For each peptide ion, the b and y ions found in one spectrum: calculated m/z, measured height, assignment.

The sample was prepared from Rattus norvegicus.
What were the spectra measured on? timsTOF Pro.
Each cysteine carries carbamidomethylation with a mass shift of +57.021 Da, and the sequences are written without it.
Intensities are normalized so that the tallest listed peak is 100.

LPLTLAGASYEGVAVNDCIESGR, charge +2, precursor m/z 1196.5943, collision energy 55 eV
319.172	91	y3
425.276	100	b4
538.360	40	b5
561.299	27	y5
609.397	80	b6
666.419	70	b7
737.456	61	b8
824.488	87	b9
836.357	37	y7
950.400	20	y8
1049.468	61	y9
1116.594	68	b11
1120.505	67	y10
1173.615	25	b12
1219.574	25	y11
1276.595	28	y12
1568.701	24	y14

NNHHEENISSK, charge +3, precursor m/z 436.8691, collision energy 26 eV
316.630	49	b5^2
321.177	46	y3
366.152	33	b3
434.261	37	y4
438.173	100	b7^2
503.211	30	b4
538.231	69	b9^2
540.757	28	y9^2
548.304	22	y5
597.779	34	y10^2
632.254	29	b5
677.346	22	y6
761.296	34	b6
806.389	22	y7
875.339	8	b7
943.448	21	y8

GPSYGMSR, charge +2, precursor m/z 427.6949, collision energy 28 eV
242.114	2	b3
262.151	5	y2
393.191	14	y3
405.177	6	b4
450.213	62	y4
462.198	1	b5
613.276	53	y5
680.271	6	b7
700.308	100	y6
797.361	5	y7

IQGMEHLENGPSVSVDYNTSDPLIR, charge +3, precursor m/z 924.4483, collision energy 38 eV
242.150	54	b2
498.340	55	y4
613.367	62	y5
647.298	61	b12^2
696.313	49	b6
696.832	80	b13^2
700.399	75	y6
739.878	63	y13^2
740.348	92	b14^2
789.883	57	b15^2
801.446	41	y7
809.397	100	b7
847.396	46	b16^2
915.489	58	y8
917.453	73	y17^2
928.928	8	b17^2
981.974	75	y18^2
985.949	73	b18^2
1036.473	60	b19^2
1078.553	58	y9
1109.504	39	b10
1137.503	49	b21^2
1193.580	41	y10
1242.571	21	b23^2
1265.598	8	y23^2
1292.648	19	y11
1379.680	17	y12
1392.658	54	b13

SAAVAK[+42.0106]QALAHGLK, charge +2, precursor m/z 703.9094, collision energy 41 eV
230.114	92	b3
329.182	43	b4
400.219	47	b5
454.277	100	y4
525.314	30	y5
570.325	75	b6
638.398	31	y6
709.436	78	y7
769.420	60	b8
837.494	46	y8
1007.600	43	y9
1078.637	91	y10
1090.600	15	b11
1177.705	62	y11
1248.742	18	y12

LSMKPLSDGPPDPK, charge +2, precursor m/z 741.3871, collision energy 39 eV
610.320	100	y6
725.346	79	y7
925.463	76	y9
929.476	59	b9
1022.515	89	y10
1150.610	73	y11
1238.609	39	b12

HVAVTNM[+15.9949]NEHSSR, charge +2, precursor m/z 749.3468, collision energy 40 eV
237.135	82	b2
308.172	91	b3
349.183	61	y3
407.240	100	b4
615.284	62	y5
729.327	73	y6
769.366	87	b7
990.406	77	y8
1012.452	34	b9
1091.453	75	y9
1236.543	12	b11
1261.559	47	y11
1360.627	70	y12